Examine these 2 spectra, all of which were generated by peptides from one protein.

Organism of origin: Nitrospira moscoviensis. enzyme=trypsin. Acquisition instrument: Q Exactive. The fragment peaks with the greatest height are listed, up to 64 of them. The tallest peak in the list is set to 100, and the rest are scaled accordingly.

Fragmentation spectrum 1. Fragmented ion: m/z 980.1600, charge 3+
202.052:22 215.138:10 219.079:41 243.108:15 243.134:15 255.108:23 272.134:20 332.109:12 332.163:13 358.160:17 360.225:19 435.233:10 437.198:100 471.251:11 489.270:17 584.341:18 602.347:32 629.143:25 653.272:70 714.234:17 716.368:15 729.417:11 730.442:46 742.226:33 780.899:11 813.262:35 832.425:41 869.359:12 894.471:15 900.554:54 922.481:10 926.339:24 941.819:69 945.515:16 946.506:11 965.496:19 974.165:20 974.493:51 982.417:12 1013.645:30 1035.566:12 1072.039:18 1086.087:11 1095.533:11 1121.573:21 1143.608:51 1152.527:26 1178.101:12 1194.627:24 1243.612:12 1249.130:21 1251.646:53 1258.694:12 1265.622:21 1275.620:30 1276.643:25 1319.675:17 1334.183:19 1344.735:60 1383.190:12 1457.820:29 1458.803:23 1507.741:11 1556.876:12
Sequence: DRGIGSLFVTNDREIIGILTDTDMMR (99%)
Fragment ions: 437.198 y3; 653.272 y5; 869.359 y7; 982.417 y8; 1095.533 y9; 1152.527 y10; 1265.622 y11; 1507.741 y13; 832.425 y14²⁺; 1249.130 y22²⁺; 1334.183 y24²⁺; 941.819 y25³⁺; 272.134 b2; 945.515 b9; 1275.620 b12; 716.368 b13²⁺; 780.899 b14²⁺; 922.481 b17²⁺; 1035.566 b19²⁺; 1086.087 b20²⁺; 1143.608 b21²⁺; 1251.646 b23²⁺; 255.108 b2-NH3; 974.165 p-H2O³⁺; 974.493 p-NH3³⁺; 215.138 int(LT); 243.134 int(EI); 332.109 int(DTD); 360.225 int(LFV)

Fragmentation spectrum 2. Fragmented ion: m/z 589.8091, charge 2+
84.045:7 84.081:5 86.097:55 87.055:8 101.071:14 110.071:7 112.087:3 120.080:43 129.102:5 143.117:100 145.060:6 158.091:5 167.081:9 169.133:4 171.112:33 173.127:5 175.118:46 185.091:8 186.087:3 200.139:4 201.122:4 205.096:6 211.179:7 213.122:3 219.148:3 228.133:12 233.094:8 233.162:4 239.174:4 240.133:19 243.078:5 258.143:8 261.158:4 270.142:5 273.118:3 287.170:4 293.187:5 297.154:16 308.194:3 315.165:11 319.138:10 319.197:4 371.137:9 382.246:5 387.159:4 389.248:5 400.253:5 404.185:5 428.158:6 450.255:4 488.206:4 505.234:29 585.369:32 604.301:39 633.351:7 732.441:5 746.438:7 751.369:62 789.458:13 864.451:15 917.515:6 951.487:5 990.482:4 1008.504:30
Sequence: GIGSLFVTNDR (99%)
Fragment ions: 175.118 y1; 404.185 y3; 505.234 y4; 604.301 y5; 751.369 y6; 864.451 y7; 951.487 y8; 1008.504 y9; 171.112 b2; 228.133 b3; 315.165 b4; 158.091 y1-NH3; 273.118 y2-NH3; 387.159 y3-NH3; 488.206 y4-NH3; 297.154 b4-H2O; 143.117 a2; 200.139 a3; 287.170 a4; 145.060 int(GS); 173.127 int(SL-CO); 201.122 int(SL); 233.162 int(LF-CO); 240.133 int(IGS-H2O); 258.143 int(IGS); 261.158 int(LF); 86.097 Imm-L/I; 87.055 Imm-N; 112.087 Imm-R-NH3; 120.080 Imm-F

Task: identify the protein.
CBS domain-containing protein (NITMOv2_1775, A0A0K2GB69).

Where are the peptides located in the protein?
DRGIGSLFVTNDREIIGILTDTDMMR (32-57), GIGSLFVTNDR (34-44).

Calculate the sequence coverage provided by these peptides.
covered=26; length=130 residues; coverage=20%